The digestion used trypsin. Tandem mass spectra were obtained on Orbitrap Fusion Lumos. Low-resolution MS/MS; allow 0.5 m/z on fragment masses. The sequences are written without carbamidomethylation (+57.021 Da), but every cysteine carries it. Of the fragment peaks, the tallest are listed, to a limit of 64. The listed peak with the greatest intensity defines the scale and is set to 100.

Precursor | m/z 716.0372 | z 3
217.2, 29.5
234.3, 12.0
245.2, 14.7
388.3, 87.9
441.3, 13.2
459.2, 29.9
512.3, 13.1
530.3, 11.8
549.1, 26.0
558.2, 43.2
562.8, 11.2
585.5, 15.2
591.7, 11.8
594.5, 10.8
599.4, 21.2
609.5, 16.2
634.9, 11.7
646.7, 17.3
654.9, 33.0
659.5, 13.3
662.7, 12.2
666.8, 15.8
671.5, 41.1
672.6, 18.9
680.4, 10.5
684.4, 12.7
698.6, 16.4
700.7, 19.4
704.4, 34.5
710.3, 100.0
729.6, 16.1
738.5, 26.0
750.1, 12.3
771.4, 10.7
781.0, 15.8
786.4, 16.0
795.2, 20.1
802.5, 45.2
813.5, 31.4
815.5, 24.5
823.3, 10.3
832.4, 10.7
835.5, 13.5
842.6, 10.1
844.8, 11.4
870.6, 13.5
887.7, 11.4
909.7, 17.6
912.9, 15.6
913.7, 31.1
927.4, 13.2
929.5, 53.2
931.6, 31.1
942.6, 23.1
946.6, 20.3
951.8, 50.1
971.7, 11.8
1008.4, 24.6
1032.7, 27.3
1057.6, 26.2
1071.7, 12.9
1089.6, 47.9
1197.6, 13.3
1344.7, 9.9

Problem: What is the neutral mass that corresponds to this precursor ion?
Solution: (m/z − 1.00728) × 3 = 2145.090 Da.

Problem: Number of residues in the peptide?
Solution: A total of 20 residues.

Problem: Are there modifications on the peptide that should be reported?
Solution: No, none to report.

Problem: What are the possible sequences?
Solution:
#1 MLEGREVNKGTEMIVAPGSK (confidence 0.99)

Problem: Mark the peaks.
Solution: 234.3 -> y2, 388.3 -> y4, 459.2 -> y5, 671.5 -> y7, 802.5 -> y8, 931.6 -> y9, 1032.7 -> y10, 1089.6 -> y11, 609.5 -> y12²⁺, 951.8 -> y18²⁺, 634.9 -> y18³⁺, 1008.4 -> y19²⁺, 245.2 -> b2, 815.5 -> b7, 929.5 -> b8, 1057.6 -> b9, 558.2 -> b10²⁺, 1344.7 -> b12, 738.5 -> b13²⁺, 795.2 -> b14²⁺, 844.8 -> b15²⁺, 441.3 -> y5-H2O, 1071.7 -> y11-H2O, 942.6 -> y18-H2O²⁺, 549.1 -> b10-H2O²⁺, 599.4 -> b11-H2O²⁺, 729.6 -> b13-H2O²⁺, 835.5 -> b15-H2O²⁺, 217.2 -> a2 or y2-NH3, 710.3 -> parent-H2O³⁺, 672.6 -> y7 13C

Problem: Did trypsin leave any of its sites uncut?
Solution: After R5 and K9; 2 in total.

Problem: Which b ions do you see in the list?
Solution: b2, b7, b8, b9, b10, b12, b13, b14 and b15.

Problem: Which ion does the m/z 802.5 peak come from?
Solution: The ion y8 gives the peak at m/z 802.5; it corresponds to the last 8 residues (MIVAPGSK), charge 1+.